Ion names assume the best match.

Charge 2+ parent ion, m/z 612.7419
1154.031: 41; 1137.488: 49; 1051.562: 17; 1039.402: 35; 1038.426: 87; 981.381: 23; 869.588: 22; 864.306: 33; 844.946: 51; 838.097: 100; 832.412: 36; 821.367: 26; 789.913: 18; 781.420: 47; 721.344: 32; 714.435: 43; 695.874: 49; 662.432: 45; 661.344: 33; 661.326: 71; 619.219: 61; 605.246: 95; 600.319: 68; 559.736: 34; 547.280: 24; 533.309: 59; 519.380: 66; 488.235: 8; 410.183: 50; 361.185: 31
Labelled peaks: y3 +WWR (547.280), y5 +GG (661.326), y6 +C(cam) (821.367), y7 +C(cam) (981.381), y8 +G (1038.426), b7 (864.306)
Peptide: WGC(cam)C(cam)GGWWR
Confidence in the match: 90%
Alternative assignments: none
Modifications: carbamidomethylation on C3 and carbamidomethylation on C4 | Formula: C55H69N17O12S2 | Calculated mass: 1223.4753 Da | Mass error: -4.9 ppm | Observed mass: 1223.469 Da | Stretches of unproven order: W8-R9

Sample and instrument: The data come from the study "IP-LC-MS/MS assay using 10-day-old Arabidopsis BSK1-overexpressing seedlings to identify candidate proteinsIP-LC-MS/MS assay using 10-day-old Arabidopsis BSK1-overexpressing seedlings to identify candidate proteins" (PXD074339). The sample under study is from Arabidopsis thaliana. Conditions of this sample: material: seedlings; time: 10 days; extract: anti-GFP immunoprecipitation. The protease used was trypsin. Spectra from timsTOF Pro, fragmentation method CID.